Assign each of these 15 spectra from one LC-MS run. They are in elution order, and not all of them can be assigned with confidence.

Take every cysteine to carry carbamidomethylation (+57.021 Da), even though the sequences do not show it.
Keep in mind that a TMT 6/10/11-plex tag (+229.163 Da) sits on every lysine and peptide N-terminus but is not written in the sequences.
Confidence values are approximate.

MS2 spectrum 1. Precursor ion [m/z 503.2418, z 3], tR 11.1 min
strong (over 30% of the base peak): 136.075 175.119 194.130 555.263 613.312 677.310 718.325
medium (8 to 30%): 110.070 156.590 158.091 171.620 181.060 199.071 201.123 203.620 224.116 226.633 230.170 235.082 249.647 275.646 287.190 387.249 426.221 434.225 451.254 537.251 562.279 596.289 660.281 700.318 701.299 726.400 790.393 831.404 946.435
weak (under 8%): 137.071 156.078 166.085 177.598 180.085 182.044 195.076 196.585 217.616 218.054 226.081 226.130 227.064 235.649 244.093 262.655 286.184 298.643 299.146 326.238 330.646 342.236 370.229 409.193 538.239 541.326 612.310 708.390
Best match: GM[Oxidation]QDLYENHR (prob. 99%)
Calculated mass: 1506.7088 Da
Error: -3.5 ppm
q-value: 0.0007
Observed mass: 1506.704 Da
Fragment assignments:
y_1 175.12
y_2(2+) 156.59
y_3 426.22
y_4 555.26
y_5 718.33
y_6 831.40
y_7 946.44
b_1 287.19
b_2 434.23
b_3 562.28
b_4 677.31
b_5 790.39
y_1-NH3 158.09
y_3-NH3 409.19
y_4-H2O 537.25
y_4-NH3 538.24
y_5-H2O 700.32
y_5-NH3 701.30
b_2-CH4SO 370.23
b_4-CH4SO 613.31
b_4-NH3 660.28
b_5-CH4SO 726.40
internal-QD 244.09
imm H 110.07
imm Y 136.08
whole tag 230.17

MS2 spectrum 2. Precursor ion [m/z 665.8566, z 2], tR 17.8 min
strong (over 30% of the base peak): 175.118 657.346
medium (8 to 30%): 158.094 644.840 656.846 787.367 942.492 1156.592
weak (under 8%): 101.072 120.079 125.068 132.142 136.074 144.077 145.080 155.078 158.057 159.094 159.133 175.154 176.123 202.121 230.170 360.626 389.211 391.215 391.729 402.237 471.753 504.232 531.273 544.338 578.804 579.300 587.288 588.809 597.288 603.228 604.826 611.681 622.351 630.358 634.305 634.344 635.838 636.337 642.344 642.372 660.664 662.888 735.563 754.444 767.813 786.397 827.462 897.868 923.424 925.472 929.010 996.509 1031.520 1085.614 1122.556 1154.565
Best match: ASRPWDVDR (prob. 75%)
Observed mass: 1329.699 Da
Fragment assignments:
y_1 175.12
y_3 389.21
y_4 504.23
y_6 787.37
b_3 544.34
b_5 827.46
b_6 942.49
b_6(2+) 471.75
b_8 1156.59
b_8(2+) 578.80
y_1-NH3 158.09
b_6-NH3 925.47
prec-H2O(2+) 656.85
prec-NH3(2+) 657.35
imm W 159.09
whole tag 230.17
y_1 M+1 176.12

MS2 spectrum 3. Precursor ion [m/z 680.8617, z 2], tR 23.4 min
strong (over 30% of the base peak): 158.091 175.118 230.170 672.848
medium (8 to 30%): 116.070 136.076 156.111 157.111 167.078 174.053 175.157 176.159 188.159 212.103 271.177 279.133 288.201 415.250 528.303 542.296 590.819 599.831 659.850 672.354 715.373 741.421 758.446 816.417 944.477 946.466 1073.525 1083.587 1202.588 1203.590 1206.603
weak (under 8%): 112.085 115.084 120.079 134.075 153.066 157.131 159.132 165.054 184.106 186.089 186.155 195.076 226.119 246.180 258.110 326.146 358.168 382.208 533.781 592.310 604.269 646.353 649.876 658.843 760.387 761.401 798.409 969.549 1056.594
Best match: GQWNTQELR (prob. 99%)
Calculated mass: 1359.7098 Da
Error: -0.7 ppm
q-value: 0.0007
Observed mass: 1359.709 Da
Fragment assignments:
y_1 175.12
y_2 288.20
y_5 646.35
y_6 760.39
y_7 946.47
b_2 415.25
b_4 715.37
b_5 816.42
b_6 944.48
b_7 1073.53
y_1-NH3 158.09
y_2-NH3 271.18
b_5-H2O 798.41
prec-NH3(2+) 672.35
whole tag 230.17

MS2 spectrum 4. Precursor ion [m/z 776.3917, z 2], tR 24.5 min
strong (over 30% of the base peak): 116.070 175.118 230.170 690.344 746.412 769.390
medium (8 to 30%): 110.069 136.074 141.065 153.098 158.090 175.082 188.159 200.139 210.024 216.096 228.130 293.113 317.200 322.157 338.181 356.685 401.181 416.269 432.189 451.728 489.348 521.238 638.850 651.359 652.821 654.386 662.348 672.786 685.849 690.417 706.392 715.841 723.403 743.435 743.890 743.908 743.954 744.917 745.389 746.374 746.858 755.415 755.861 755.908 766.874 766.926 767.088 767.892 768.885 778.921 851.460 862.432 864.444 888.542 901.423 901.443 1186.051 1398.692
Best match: SVCNPNLAEYR (prob. 99%)
Calculated mass: 1550.7714 Da
Error: -1.7 ppm
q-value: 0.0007
Observed mass: 1550.769 Da
Fragment assignments:
y_1 175.12
y_2 338.18
y_7 862.43
b_1 317.20
b_2 416.27
b_4 690.34
b_6 901.44
y_1-NH3 158.09
y_4-NH3 521.24
b_5-H2O 769.39
a_4 662.35
prec-NH3(2+) 767.89
imm Y 136.07
whole tag 230.17

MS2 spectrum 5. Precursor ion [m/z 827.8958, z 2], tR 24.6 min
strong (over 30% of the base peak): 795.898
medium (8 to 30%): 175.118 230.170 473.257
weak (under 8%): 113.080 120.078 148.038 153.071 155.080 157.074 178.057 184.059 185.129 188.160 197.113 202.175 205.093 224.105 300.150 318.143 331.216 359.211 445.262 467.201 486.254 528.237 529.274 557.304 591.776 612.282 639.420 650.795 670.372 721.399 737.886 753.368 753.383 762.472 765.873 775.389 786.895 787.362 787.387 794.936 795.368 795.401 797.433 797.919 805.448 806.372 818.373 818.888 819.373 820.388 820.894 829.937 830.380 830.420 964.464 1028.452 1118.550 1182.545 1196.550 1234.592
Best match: ENPGCM[Oxidation]FIATNR (prob. 98%)
Calculated mass: 1653.7806 Da
Error: -2.1 ppm
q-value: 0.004
Observed mass: 1653.777 Da
Fragment assignments:
y_1 175.12
y_6 721.40
y_8 1028.45
y_10 1182.55
y_10(2+) 591.78
b_1 359.21
b_2 473.26
b_5 787.36
y_5-NH3 557.30
y_8-CH4SO 964.46
a_1 331.22
a_2 445.26
prec-CH4SO(2+) 795.90
prec-H2O(2+) 818.89
prec-NH3(2+) 819.37
imm F 120.08
whole tag 230.17

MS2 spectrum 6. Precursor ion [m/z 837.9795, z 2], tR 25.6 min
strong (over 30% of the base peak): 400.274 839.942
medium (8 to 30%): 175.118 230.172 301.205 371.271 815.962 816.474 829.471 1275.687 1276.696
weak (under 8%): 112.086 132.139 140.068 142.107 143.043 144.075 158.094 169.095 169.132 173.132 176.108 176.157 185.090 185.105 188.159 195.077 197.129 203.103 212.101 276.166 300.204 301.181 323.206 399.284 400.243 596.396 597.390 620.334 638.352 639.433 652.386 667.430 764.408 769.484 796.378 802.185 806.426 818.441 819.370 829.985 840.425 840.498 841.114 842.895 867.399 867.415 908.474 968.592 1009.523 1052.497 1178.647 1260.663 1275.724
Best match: AVPVATTVQTTTTR (prob. 99%)
Calculated mass: 1673.9515 Da
Error: -4.2 ppm
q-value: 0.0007
Observed mass: 1673.944 Da
Fragment assignments:
y_1 175.12
y_2 276.17
y_7 806.43
y_11 1178.65
y_12 1275.69
y_12(2+) 638.35
b_1 301.21
b_2 400.27
b_4 596.40
b_5 667.43
b_8 968.59
y_1-NH3 158.09
a_5 639.43
prec-NH3(2+) 829.47
imm R-NH3 112.09
y_12 M+1 1276.70

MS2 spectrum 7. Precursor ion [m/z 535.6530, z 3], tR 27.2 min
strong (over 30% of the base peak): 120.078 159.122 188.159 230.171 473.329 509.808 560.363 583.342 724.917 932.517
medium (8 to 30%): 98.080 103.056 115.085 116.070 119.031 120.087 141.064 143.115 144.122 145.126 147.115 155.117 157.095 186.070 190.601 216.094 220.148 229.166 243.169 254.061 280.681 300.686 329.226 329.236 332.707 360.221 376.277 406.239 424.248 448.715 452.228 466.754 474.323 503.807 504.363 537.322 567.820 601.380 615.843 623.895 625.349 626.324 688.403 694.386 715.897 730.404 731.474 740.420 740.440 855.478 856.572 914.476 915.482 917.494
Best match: VRDFQGISPK (prob. 99%)
Calculated mass: 1603.9452 Da
Error: -5.0 ppm
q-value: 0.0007
Observed mass: 1603.937 Da
Fragment assignments:
y_1 376.28
y_2 473.33
y_3 560.36
y_3(2+) 280.68
b_1 329.24
b_2(2+) 243.17
b_3(2+) 300.69
b_6 932.52
b_6(2+) 466.75
b_3-NH3 583.34
b_4-NH3 730.40
b_6-NH3 915.48
imm F 120.08
whole tag 230.17

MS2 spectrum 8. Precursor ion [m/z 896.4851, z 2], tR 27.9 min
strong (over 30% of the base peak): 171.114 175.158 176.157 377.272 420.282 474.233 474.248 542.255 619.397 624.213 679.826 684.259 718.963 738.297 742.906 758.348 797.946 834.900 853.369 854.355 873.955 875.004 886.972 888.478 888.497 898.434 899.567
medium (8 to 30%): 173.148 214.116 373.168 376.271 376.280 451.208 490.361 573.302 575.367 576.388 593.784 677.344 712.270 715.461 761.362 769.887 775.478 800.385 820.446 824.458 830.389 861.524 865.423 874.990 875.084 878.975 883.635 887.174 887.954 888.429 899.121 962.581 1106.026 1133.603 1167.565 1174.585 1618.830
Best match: EDVQETSGVELK (prob. 90%)
Calculated mass: 1790.9668 Da
Error: -6.2 ppm
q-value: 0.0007
Observed mass: 1790.956 Da
Fragment assignments:
y_1 376.28
y_6 861.52
y_7 962.58
b_2 474.23
b_3 573.30
b_9 1174.59

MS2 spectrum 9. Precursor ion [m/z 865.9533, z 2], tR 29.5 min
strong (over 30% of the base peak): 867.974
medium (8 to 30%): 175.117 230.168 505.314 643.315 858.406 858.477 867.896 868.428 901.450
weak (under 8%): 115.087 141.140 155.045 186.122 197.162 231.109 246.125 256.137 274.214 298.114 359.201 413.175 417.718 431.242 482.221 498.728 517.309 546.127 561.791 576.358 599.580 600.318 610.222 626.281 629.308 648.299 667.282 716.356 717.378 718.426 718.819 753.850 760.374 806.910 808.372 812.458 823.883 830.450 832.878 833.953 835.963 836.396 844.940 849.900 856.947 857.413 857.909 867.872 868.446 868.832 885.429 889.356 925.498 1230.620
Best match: GGSASAGLGPSPFGPSR (prob. 90%)
Calculated mass: 1729.8950 Da
Error: -1.7 ppm
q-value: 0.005
Observed mass: 1729.892 Da
Fragment assignments:
y_1 175.12
y_3 359.20
y_9 901.45
b_3 431.24
b_7 717.38
b_8 830.45
y_6-NH3 643.32
prec-H2O(2+) 856.95
whole tag 230.17

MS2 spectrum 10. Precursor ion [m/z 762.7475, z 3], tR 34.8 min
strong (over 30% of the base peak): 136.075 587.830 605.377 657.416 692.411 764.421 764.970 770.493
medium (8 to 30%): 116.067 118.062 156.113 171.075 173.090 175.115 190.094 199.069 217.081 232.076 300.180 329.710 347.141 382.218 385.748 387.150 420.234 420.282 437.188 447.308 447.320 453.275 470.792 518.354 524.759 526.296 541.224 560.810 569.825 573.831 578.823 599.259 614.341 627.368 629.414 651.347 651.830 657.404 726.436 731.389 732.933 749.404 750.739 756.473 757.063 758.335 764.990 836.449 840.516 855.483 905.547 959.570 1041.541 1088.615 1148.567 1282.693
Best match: LGGTVISTESAGEYSSAAK (prob. 90%)
Calculated mass: 2285.2157 Da
Error: +2.2 ppm
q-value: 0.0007
Observed mass: 2285.221 Da
Fragment assignments:
y_2 447.31
y_3 518.35
y_4 605.38
y_5 692.41
y_6 855.48
y_8 1041.54
b_5 657.42
b_6 770.49
a_5 629.41
prec-NH3(3+) 757.06
imm Y 136.08

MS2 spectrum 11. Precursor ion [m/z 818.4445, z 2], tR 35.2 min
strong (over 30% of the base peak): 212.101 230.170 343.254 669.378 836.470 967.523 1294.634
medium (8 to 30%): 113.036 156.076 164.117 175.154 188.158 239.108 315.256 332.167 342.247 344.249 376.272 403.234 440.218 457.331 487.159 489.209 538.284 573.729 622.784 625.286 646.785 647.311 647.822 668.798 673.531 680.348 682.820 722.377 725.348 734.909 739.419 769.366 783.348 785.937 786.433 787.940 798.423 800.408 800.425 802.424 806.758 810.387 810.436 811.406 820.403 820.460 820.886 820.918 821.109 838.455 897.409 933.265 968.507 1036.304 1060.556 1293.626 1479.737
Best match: LPNDMPYAEK (prob. 98%)
Calculated mass: 1634.8744 Da
Error: +0.0 ppm
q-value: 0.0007
Observed mass: 1634.874 Da
Fragment assignments:
y_1 376.27
y_4 739.42
y_5 836.47
y_6 967.52
y_9 1293.63
y_9(2+) 647.31
b_1 343.25
b_4 669.38
b_5 800.43
a_1 315.26
whole tag 230.17

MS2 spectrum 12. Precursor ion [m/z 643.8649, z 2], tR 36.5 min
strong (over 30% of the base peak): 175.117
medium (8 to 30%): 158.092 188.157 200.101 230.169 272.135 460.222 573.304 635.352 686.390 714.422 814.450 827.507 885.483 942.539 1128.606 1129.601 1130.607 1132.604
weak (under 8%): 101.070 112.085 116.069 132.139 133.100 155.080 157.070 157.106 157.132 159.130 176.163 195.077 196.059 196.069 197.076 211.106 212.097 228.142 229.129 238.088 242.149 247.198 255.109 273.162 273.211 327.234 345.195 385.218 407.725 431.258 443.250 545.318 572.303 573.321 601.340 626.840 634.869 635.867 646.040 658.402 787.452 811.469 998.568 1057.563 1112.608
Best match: DDLIQALNR (prob. 99%)
Calculated mass: 1285.7193 Da
Error: -3.2 ppm
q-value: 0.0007
Observed mass: 1285.715 Da
Fragment assignments:
y_1 175.12
y_5 601.34
y_6 714.42
y_7 827.51
y_8 942.54
b_1 345.20
b_2 460.22
b_3 573.30
b_4 686.39
b_5 814.45
b_6 885.48
b_7 998.57
b_8 1112.61
y_1-H2O 157.11
y_1-NH3 158.09
y_2-NH3 272.14
y_3-NH3 385.22
a_3 545.32
prec-NH3(2+) 635.35
internal-QA 200.10
internal-IQ 242.15
imm Q 101.07
imm R-NH3 112.09
whole tag 230.17

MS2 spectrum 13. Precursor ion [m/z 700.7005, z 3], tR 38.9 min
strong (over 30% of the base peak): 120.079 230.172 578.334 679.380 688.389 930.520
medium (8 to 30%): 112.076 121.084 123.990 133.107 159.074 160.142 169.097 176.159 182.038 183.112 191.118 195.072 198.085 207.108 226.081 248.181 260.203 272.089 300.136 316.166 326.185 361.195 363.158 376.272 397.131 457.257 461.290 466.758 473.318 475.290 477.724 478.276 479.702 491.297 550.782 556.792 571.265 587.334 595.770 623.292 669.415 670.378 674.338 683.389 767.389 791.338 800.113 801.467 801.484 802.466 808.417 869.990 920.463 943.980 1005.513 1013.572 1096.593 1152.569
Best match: M[Oxidation]PLTIEFSQETSDK (prob. 99%)
Calculated mass: 2099.0862 Da
Error: -3.1 ppm
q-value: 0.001
Observed mass: 2099.080 Da
Fragment assignments:
y_1 376.27
y_2 491.30
y_3 578.33
y_4 679.38
y_5 808.42
b_3 587.33
b_4 688.39
b_5 801.47
b_6 930.52
y_7-H2O 1005.51
y_8-H2O 1152.57
b_4-H2O 670.38
b_7-CH4SO 1013.57
imm F 120.08

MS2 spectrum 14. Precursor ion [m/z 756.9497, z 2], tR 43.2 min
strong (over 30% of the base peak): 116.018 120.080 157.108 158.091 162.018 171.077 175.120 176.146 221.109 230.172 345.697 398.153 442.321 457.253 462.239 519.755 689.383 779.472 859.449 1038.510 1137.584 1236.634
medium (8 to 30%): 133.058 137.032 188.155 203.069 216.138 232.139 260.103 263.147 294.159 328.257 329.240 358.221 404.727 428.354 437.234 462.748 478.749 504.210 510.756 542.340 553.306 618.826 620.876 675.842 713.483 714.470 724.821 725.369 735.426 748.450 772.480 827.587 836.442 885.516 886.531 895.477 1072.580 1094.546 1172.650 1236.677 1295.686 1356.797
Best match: VLGTLITEGPAGR (prob. 90%)
Calculated mass: 1511.8874 Da
Error: -1.7 ppm
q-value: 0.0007
Observed mass: 1511.885 Da
Fragment assignments:
y_1 175.12
y_2 232.14
y_5 457.25
b_1 329.24
b_2 442.32
b_5 713.48
y_1-H2O 157.11
y_1-NH3 158.09
prec-NH3(2+) 748.45
whole tag 230.17

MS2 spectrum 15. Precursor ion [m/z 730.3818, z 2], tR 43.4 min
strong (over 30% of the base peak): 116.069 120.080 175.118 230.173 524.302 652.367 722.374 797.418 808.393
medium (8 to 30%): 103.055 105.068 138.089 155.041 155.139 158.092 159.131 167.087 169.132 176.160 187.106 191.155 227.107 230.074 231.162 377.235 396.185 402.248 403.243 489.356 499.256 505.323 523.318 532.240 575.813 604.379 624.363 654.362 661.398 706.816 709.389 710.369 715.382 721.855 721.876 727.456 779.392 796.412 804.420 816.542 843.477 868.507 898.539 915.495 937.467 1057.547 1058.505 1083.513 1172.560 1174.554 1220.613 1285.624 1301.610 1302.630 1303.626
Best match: FFQGSFDNLR (prob. 99%)
Calculated mass: 1458.7459 Da
Error: +2.2 ppm
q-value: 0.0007
Observed mass: 1458.749 Da
Fragment assignments:
y_1 175.12
y_3 402.25
y_7 808.39
y_9 1083.51
b_1 377.24
b_2 524.30
b_3 652.37
b_4 709.39
b_5 796.41
b_7 1058.51
b_8 1172.56
b_9 1285.62
y_1-NH3 158.09
y_4-H2O 499.26
y_7-NH3(2+) 396.19
b_5-NH3 779.39
a_3 624.36
prec-NH3(2+) 721.88
internal-DN 230.07
imm F 120.08

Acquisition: The study profiles the proteins of extracellular vesicles isolated from the culture medium of the microalga Haematococcus pluvialis at three growth stages (green vegetative motile, green nonmotile, red nonmotile cyst), grown under high light and sodium acetate stress. Two biological replicates per stage were TMT-labelled, pooled, and fractionated by HPLC before LC-MS/MS. Conditions of this sample: organism: Haematococcus pluvialis; material: extracellular vesicles from culture medium; treatment: high light (350 µmol/m2/s) and sodium acetate (45 mM) stress; extract: exosome protein extraction kit, tryptic peptides; method: TMT labelling, HPLC fractionation, LC-MS/MS. Proteins were cut into peptides with trypsin.